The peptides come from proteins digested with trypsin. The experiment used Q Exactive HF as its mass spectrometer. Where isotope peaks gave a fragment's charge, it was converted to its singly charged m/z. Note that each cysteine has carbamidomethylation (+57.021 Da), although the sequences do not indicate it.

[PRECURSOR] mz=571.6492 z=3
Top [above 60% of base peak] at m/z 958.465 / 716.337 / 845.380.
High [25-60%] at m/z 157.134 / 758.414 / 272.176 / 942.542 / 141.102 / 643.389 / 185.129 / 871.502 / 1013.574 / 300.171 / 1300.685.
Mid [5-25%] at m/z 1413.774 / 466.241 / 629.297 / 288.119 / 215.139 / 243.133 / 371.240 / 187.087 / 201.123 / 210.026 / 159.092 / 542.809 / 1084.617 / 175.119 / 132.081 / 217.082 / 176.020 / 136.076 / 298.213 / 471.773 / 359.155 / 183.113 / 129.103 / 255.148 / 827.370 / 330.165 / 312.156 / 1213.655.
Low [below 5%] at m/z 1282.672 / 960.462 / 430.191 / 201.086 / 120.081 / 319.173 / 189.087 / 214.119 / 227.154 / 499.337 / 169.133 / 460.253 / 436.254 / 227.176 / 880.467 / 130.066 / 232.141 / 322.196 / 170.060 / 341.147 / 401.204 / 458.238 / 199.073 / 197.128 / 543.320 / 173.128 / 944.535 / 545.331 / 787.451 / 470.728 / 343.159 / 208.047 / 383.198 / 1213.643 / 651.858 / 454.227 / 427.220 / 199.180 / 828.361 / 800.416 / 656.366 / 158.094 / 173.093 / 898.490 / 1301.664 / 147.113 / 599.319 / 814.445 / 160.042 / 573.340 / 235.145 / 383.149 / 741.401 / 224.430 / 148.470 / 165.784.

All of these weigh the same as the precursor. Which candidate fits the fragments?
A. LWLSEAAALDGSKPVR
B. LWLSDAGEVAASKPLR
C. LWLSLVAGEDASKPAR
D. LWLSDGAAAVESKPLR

A, i.e. LWLSEAAALDGSKPVR. The b and y ion matches total 17 for A, 6 for B, 6 for C and 6 for D.

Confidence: very strong
Peak annotations: 158.094 = y1-NH3; 159.092 = imm. W; 175.119 = y1; 214.119 = internal AAA; 272.176 = a2; 288.119 = internal SEA; 300.171 = b2; 312.156 = internal LSE-H2O; 322.196 = y6²⁺; 330.165 = internal LSE; 343.159 = internal EAAA; 359.155 = internal SEAA; 371.240 = y3; 401.204 = internal LSEA; 436.254 = y8²⁺; 471.773 = y9²⁺; 499.337 = y4; 542.809 = y11²⁺; 643.389 = y6; 758.414 = y7; 871.502 = y8; 942.542 = y9; 1013.574 = y10; 1084.617 = y11; 1213.655 = y12; 1282.672 = y13-H2O; 1300.685 = y13; 1413.774 = y14